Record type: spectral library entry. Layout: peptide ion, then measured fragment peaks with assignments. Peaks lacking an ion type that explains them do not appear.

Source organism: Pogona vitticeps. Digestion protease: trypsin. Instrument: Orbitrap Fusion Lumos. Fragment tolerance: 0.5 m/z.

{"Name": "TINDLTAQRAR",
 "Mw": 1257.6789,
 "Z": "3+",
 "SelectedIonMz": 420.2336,
 "peaks": [[175.15, 2, "y1"], [187.21, 32, "a2"], [215.20, 4, "b2"], [351.87, 4, "y6++"], [408.43, 27, "y7++"], [465.91, 10, "y8++"], [522.98, 100, "y9++"], [579.48, 9, "y10++"], [584.39, 6, "y5-NH3"], [685.40, 8, "y6-NH3"], [702.42, 2, "y6"], [798.53, 3, "y7-NH3"]]}
Probability correct: 0.99

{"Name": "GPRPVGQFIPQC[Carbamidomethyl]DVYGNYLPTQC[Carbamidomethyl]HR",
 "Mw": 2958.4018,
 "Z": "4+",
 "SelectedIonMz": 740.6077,
 "peaks": [[472.37, 6, "y3"], [477.09, 12, "b9++"], [600.38, 14, "y4"], [660.47, 6, "b12-H2O++"], [692.54, 36, "b7"], [701.37, 9, "y5"], [781.45, 11, "y6-NH3"], [798.53, 100, "y6"], [839.59, 80, "b8"], [886.57, 8, "b16++"], [892.18, 16, "y14++"], [911.61, 25, "y7"], [924.67, 41, "a9"], [943.70, 8, "b17++"], [952.65, 53, "b9"], [1004.74, 100, "y16++"], [1061.36, 7, "y17++"], [1074.58, 14, "y8"], [1188.60, 9, "y9"], [1245.60, 28, "y10"], [1408.67, 29, "y11"], [1507.70, 9, "y12"], [1622.73, 6, "y13"], [1782.75, 10, "y14"]]}
Probability correct: 0.99